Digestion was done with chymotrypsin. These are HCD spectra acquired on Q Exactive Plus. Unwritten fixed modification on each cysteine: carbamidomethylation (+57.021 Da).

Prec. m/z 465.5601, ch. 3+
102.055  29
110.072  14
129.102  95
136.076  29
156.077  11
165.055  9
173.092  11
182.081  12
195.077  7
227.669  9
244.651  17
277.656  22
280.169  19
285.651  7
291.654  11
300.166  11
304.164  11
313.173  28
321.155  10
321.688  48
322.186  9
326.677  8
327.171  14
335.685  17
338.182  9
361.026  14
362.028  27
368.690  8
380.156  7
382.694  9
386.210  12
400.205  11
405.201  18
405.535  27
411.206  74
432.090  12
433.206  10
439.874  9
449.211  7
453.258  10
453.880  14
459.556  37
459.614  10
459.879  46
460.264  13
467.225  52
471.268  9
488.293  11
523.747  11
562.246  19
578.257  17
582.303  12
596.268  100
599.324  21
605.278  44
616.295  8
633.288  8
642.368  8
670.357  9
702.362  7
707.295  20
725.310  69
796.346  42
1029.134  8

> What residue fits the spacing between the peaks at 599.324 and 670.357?
For a gap of 71.033, the match is alanine (A), with residue mass 71.037.

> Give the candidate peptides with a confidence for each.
{"GKREQAEEERY": 0.99}

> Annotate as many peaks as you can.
{"y1": 182.08, "y2": 338.18, "y3": 467.23, "y4": 596.27, "y5": 725.31, "y6": 796.35, "y9++": 605.28, "b4": 471.27, "b5": 599.32, "b5++": 300.17, "b6": 670.36, "b6++": 335.69, "b7++": 400.21, "y2-NH3": 321.16, "y3-H2O": 449.21, "y4-H2O": 578.26, "y5-H2O": 707.30, "b4-H2O": 453.26, "b5-NH3": 582.30, "b5-NH3++": 291.65, "b6-H2O++": 326.68, "b6-NH3++": 327.17, "a6": 642.37, "parent-H2O+++": 459.56, "E immonium": 102.06, "Y immonium": 136.08}

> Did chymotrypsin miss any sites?
No site was missed.

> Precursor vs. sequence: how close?
The expected m/z is 465.5601, making the error -0.1 ppm.

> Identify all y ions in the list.
y1, y2, y3, y4, y5, y6 and y9.

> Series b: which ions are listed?
b4, b5, b6 and b7.